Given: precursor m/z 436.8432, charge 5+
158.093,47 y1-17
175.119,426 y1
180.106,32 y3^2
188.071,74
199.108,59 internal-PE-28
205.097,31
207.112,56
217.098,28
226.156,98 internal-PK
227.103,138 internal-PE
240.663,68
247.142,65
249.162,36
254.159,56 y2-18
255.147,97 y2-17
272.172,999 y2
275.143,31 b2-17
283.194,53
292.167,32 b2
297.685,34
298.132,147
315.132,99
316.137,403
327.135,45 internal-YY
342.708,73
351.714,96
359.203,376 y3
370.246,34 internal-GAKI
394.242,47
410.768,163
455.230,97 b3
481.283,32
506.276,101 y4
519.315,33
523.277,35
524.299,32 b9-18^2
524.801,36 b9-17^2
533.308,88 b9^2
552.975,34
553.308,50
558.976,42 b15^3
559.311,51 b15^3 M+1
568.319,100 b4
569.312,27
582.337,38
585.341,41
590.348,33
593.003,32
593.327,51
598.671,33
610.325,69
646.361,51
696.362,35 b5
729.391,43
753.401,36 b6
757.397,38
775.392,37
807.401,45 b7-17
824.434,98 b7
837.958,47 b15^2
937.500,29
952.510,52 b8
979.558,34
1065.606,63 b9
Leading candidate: KYYLQGAKIPKPEASFSPR, 0.99
Modified residues: none | Chemical formula: C102H158N26O27 | Precursor mass error: +0.3 ppm | Matched intensity: 61% | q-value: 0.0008 | From protein: Inter-alpha-trypsin inhibitor heavy chain H4 (ITIH4, Q14624) | Protein's organism: Homo sapiens | Neutral mass: 2179.180 Da | Order taken from the database: K1-Y2, P10-S15

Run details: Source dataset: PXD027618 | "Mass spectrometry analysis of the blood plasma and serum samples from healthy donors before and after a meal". In terms of species, the sample is from Homo sapiens. Experimental condition: material: blood serum; clinical group: healthy; extract: endogenous peptides (below 10 kDa ultrafiltrate, C18 desalted). No protease step here; the peptides were measured undigested. Instrument of acquisition: Q Exactive HF.